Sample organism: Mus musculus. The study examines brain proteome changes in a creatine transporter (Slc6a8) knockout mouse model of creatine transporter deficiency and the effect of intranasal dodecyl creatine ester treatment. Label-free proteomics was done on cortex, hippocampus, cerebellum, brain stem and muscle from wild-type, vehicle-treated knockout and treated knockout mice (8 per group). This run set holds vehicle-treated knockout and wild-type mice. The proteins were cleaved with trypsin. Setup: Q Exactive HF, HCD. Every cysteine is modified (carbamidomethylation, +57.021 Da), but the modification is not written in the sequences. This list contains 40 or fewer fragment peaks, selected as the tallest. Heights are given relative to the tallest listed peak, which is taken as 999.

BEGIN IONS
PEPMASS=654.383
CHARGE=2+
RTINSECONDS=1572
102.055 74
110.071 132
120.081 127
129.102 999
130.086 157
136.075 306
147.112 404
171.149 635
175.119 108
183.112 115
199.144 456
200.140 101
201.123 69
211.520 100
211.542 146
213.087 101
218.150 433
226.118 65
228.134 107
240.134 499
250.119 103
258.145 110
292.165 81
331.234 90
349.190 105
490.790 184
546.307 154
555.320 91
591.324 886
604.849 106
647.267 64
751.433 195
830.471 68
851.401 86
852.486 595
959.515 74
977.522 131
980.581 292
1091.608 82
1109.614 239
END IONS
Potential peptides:
#1 VVEKTTATFIAK: 0.99
Elemental formula: C60H102N14O18; Explained intensity: 72%; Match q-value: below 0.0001; Protein: Titin (Ttn, A2ASS6); Residues: 9353-9364; Species: Mus musculus
Annotated peaks:
102.055	E immonium
120.081	F immonium
129.102	y1-H2O
130.086	y1-NH3
147.112	y1
171.149	a2
199.144	b2
200.140	y2-H2O
201.123	y2-NH3
218.150	y2
240.134	internal EK-H2O
258.145	internal EK
331.234	y3
490.790	y9++
546.307	y10-H2O++
555.320	y10++
604.849	y11++
751.433	y7
830.471	b8
852.486	y8
959.515	b9-H2O
977.522	b9
980.581	y9
1091.608	y10-H2O
1109.614	y10